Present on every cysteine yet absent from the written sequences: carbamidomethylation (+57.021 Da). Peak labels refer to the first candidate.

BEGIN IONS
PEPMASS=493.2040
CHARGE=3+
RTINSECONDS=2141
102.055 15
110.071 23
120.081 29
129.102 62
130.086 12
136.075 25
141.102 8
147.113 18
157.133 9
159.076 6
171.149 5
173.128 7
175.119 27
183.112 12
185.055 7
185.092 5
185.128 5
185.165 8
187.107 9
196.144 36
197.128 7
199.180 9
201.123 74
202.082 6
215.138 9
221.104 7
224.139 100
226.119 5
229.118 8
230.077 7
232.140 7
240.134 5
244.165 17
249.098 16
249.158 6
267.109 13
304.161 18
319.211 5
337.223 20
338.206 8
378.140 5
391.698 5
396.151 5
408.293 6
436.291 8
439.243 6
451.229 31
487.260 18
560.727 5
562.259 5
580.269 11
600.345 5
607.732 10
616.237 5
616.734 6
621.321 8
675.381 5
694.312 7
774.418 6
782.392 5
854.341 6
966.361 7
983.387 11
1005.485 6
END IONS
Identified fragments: {"175.119": "y1 +R", "304.161": "y2 +E", "451.229": "y3 +F", "226.119": "y3++", "580.269": "y4 +E", "694.312": "y5 +N", "854.341": "y6 +C", "983.387": "y7 +E", "560.727": "y8++ +H", "229.118": "b2 +DL", "562.259": "y4-H2O", "966.361": "y7-NH3", "616.237": "y9-H2O++", "616.734": "y9-NH3++", "201.123": "a2", "378.140": "int(EHE-H2O)", "396.151": "int(EHE)", "102.055": "E immonium", "110.071": "H immonium", "120.081": "F immonium"}
Leading candidate: DLEHECNEFER
Posterior probability: 99%
PTMs: only the fixed ones; Precursor mass error: -2.6 ppm; Explained intensity: 35%; Bonds covered: 9 of 10; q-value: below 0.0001; Source protein: Glucosamine-6-phosphate isomerase (100115436, A0A7M7GHZ8); Location: 113-123; Protein's organism: Nasonia vitripennis; Measured neutral mass: 1476.590 Da; Order taken from the database: D1-L2

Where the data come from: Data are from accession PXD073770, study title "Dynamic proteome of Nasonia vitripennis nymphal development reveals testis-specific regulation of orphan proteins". Organism: Nasonia vitripennis. Proteolysis: trypsin. Instrument for these spectra: Q Exactive HF.